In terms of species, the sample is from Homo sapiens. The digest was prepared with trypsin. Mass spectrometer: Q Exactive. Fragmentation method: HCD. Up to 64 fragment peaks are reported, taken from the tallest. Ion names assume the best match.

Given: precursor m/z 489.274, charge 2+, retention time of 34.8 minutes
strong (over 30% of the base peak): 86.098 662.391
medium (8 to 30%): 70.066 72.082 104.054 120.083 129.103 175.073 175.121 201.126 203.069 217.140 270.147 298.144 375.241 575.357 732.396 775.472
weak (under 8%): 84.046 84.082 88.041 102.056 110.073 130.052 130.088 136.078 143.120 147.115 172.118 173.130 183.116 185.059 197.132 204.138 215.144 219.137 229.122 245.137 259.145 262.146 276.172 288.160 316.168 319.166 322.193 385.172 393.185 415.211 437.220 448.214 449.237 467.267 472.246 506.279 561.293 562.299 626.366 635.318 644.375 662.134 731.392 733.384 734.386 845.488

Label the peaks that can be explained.
y1 +R: 175.121
y2 +T: 276.172
y3 +V: 375.241
y5 +SL: 575.357
y6 +S: 662.391
y7 +L: 775.472
b2 +DS: 203.069
y2-NH3: 259.145
y6-H2O: 644.375
y8-NH3: 845.488
b2-H2O: 185.059
b3-H2O: 298.144
b4-H2O: 385.172
a1: 88.041
a2: 175.073
a3: 288.160
SL-CO internal: 173.130
SL-H2O internal: 183.116
SL internal: 201.126
immonium V: 72.082
immonium L/I: 86.098

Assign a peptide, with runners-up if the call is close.
DSLSSLVTR
Assignment confidence: 99%
Competing matches: none

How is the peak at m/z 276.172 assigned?
m/z 276.172 is identified as y2, representing the last 2 residues (TR), charge 1+.

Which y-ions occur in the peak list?
y1, y2, y3, y5, y6 and y7.

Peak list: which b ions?
b2.